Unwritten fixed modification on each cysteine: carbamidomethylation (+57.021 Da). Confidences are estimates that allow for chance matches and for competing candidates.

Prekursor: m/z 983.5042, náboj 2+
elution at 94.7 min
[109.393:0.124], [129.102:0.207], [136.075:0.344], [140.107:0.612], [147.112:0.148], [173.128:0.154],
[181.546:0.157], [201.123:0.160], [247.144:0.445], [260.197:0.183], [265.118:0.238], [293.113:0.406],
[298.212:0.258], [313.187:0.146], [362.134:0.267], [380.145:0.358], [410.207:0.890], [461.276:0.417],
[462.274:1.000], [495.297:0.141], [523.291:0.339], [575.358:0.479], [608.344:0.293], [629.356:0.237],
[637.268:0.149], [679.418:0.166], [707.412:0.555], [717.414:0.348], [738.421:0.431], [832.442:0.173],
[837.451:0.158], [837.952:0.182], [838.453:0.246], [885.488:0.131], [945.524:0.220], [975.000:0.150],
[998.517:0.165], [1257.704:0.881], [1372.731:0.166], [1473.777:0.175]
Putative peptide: YESLTDPSKLDSGK[Propionyl]ELK
How sure: 0.80
Observed mass: 1964.994 Da
Identified fragments: 1257.704 y11 | 293.113 b2 | 380.145 b3 | 717.414 y6 | 136.075 Y immonium | 362.134 b3-H2O | 838.453 y15++ 2nd isotope | 265.118 a2 | 629.356 y11++ | 945.524 y8 | 129.102 y1-H2O | 260.197 y2 | 837.952 y15++ isotope | 1473.777 y13 | 832.442 y7 | 1372.731 y12 | 837.451 y15++ | 147.112 y1 | 313.187 internal-PSK

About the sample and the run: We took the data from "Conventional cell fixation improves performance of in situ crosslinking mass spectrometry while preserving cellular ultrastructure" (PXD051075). The study covers Escherichia coli and Homo sapiens. Sample conditions: strain: A549; material: cells; treatment: no fixation; dose: 1 mM labeling reagent; time: 30 min labeling; medium: Ham's F-12K with 10% FBS. Protease: trypsin. These are HCD spectra acquired on Orbitrap Eclipse.